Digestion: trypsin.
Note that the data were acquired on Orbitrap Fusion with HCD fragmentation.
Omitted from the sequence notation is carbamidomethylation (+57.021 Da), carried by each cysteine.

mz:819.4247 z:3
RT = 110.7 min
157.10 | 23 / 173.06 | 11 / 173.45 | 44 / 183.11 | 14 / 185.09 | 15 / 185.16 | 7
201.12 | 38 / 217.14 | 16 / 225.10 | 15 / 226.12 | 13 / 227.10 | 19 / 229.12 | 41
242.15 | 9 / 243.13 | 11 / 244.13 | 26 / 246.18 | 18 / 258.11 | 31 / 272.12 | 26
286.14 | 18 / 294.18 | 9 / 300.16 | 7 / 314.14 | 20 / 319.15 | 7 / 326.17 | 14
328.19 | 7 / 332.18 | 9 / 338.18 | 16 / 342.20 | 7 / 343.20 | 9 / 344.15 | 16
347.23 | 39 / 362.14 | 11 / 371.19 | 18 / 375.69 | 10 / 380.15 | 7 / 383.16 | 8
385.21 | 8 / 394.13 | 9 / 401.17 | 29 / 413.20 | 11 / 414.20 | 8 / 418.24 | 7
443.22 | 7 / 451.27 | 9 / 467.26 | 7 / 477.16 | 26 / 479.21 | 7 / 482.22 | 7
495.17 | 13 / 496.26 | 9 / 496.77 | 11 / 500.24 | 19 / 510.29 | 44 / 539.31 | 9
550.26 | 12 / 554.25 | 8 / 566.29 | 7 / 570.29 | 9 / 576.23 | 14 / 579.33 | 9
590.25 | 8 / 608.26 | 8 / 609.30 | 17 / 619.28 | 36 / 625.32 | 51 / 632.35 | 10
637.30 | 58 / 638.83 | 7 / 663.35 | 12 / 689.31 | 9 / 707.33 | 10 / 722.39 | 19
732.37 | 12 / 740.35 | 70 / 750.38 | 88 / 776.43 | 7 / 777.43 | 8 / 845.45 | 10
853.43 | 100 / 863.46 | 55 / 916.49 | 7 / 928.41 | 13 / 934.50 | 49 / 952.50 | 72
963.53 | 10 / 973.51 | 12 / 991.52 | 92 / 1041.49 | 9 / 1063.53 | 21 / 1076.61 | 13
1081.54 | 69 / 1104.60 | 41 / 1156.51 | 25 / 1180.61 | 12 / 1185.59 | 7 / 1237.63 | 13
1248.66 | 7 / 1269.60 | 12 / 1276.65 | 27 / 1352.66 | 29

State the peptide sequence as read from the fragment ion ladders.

With m/z 819.4247 and charge 3+, the precursor has a neutral mass of 2455.252 Da.

y ladder, read from the C-terminal end, beginning with water plus a proton (19.018):
y2 246.18: +227.16 = possibly K + V
y3 347.23: +101.05 = T
y4 510.29: +163.06 = Y
y5 625.32: +115.03 = D
y6 740.35: +115.03 = D
y7 853.43: +113.08 = L/I
y8 952.50: +99.07 = V
y9 1081.54: +129.04 = E
y10 1180.61: +99.07 = V
y11 1237.63: +57.02 = G
y12 1352.66: +115.03 = tentatively D
Delta (MH+ - last y): 1103.60 = unidentified residues

Here is the b series, read from the N-terminus and starting from a proton (1.007):
b2 185.09: +184.08 = possibly P + S
b3 314.14: +129.05 = E
b4 413.20: +99.06 = V
b5 500.24: +87.04 = S
b6 637.30: +137.06 = H
b7 750.38: +113.08 = L/I
b8 863.46: +113.08 = L/I
b9 934.50: +71.04 = A
b10 991.52: +57.02 = G
b11 1104.60: +113.08 = L/I
b13 1276.65: +172.05 = possibly D + G

So far the sequence reads [gap 184.08]EVSHLLAGL[gap 115.03]GVEVLDDYT[gap 227.16], with masses in place of the unread parts. L is written for L/I.

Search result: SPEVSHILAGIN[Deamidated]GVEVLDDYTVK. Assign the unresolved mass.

184.08: SP, 184.085 by calculation
115.03: N[Deamidated], 115.027 by calculation
227.16: VK, 227.163 by calculation
Its calculated mass is 2455.248 Da, and the precursor gives 2455.252.

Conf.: almost certain, 99%
What each peak is: a2 at 157.10 | int. N[Deamidated]G at 173.06 | int. TV-18 at 183.11 | b2 at 185.09 | int. TV at 201.12 | int. SH at 225.10 | int. PE at 227.10 | int. EV at 229.12 | int. LAG at 242.15 | y2 at 246.18 | int. N[Deamidated]GV at 272.12 | a3 at 286.14 | b3 at 314.14 | b6^2 at 319.15 | int. PEV at 326.17 | int. VEV at 328.19 | int. SHI at 338.18 | int. EVL at 342.20 | int. LDD at 344.15 | y3 at 347.23 | int. DYT-18 at 362.14 | b7^2 at 375.69 | int. DYT at 380.15 | a4 at 385.21 | int. DDY at 394.13 | int. N[Deamidated]GVE at 401.17 | b4 at 413.20 | int. VLDD at 443.22 | int. SHIL at 451.27 | int. DYTV at 479.21 | b5-18 at 482.22 | int. DDYT at 495.17 | b10^2 at 496.26 | b10^2+i at 496.77 | b5 at 500.24 | y4 at 510.29 | int. PEVSH at 550.26 | a6 at 609.30 | b6-18 at 619.28 | y5 at 625.32 | b6 at 637.30 | b13^2 at 638.83 | int. PEVSHI at 663.35 | a7 at 722.39 | b7-18 at 732.37 | y6 at 740.35 | b7 at 750.38 | b8-18 at 845.45 | y7 at 853.43 | b8 at 863.46 | b9 at 934.50 | y8 at 952.50 | a10 at 963.53 | b10-18 at 973.51 | b10 at 991.52 | y9-18 at 1063.53 | a11 at 1076.61 | y9 at 1081.54 | b11 at 1104.60 | y10 at 1180.61 | y11 at 1237.63 | a13 at 1248.66 | b13 at 1276.65 | y12 at 1352.66